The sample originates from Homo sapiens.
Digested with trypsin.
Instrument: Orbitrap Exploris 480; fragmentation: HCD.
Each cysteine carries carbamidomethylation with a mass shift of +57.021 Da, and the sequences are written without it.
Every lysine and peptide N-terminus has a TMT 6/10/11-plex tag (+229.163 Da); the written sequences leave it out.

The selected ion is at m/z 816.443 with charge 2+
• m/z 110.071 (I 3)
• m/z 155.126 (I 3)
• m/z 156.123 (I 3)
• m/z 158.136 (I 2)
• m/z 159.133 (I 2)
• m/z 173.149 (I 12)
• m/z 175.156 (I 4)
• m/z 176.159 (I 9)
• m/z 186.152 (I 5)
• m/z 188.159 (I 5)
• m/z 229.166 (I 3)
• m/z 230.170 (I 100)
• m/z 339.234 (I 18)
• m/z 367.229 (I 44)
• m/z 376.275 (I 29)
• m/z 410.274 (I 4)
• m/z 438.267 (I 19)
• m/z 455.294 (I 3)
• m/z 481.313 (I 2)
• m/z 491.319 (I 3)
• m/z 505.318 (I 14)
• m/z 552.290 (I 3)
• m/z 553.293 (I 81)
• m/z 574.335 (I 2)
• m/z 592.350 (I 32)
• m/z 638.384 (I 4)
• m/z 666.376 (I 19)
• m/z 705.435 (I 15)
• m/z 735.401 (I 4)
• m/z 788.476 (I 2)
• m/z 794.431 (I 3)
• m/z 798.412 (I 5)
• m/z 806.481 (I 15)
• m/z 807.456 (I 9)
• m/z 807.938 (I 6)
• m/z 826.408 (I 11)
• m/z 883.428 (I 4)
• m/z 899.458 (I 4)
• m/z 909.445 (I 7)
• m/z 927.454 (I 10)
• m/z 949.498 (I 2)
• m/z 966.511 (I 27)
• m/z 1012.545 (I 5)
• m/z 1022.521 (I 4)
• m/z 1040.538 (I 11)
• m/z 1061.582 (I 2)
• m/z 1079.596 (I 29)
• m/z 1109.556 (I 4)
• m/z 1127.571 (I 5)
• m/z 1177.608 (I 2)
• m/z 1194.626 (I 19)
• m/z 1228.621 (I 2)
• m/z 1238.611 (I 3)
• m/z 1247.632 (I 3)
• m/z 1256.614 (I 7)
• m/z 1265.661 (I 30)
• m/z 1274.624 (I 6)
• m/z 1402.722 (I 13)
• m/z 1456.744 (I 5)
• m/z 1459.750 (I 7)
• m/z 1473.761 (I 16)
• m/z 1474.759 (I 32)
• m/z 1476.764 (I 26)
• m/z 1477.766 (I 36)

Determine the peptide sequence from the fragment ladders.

The precursor's neutral mass is 1630.871 Da, given m/z 816.443 and charge 2+.

y series, C-terminal end first, starting from the mass of water plus a proton (19.018):
y1 376.275: +357.257 = K(+229.16)
y2 505.318: +129.043 = E
y3 592.350: +87.032 = S
y4 705.435: +113.085 = L/I
y5 806.481: +101.046 = T
y6 966.511: +160.030 = C(+57.02)
y7 1079.596: +113.085 = L/I
y8 1194.626: +115.030 = D
y9 1265.661: +71.035 = A
Last y -> MH+ (whole peptide): 366.22 = H with the terminal +229.16

b series, read from the N-terminus, starting from a proton (1.007):
b1 367.229: +366.222 = H with the terminal +229.16
b2 438.267: +71.038 = A
b3 553.293: +115.026 = D
b4 666.376: +113.083 = L/I
b5 826.408: +160.032 = C(+57.02)
b6 927.454: +101.046 = T
b7 1040.538: +113.084 = L/I
b8 1127.571: +87.033 = S
b9 1256.614: +129.043 = E
Subtracting water and the last b ion from MH+: 357.25 = K(+229.16)

The matched sequence, HADICTLSEK, has a theoretical mass of 1630.875 Da. The ladders do not distinguish L from I.

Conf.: 0.99
Identified fragments:
imm(H) 110.071
cleaved tag 230.170
a1 339.234
b1 367.229
y1 376.275
a2 410.274
b2 438.267
y2 505.318
b3 553.293
y3-H2O 574.335
y3 592.350
a4 638.384
b4 666.376
y4 705.435
y5-H2O 788.476
a5 798.412
y5 806.481
parent-NH3²⁺ 807.938
b5 826.408
a6 899.458
b6-H2O 909.445
b6 927.454
y6 966.511
a7 1012.545
b7-H2O 1022.521
b7 1040.538
y7-H2O 1061.582
y7 1079.596
b8-H2O 1109.556
b8 1127.571
y8 1194.626
a9 1228.621
b9-H2O 1238.611
b9 1256.614
y9 1265.661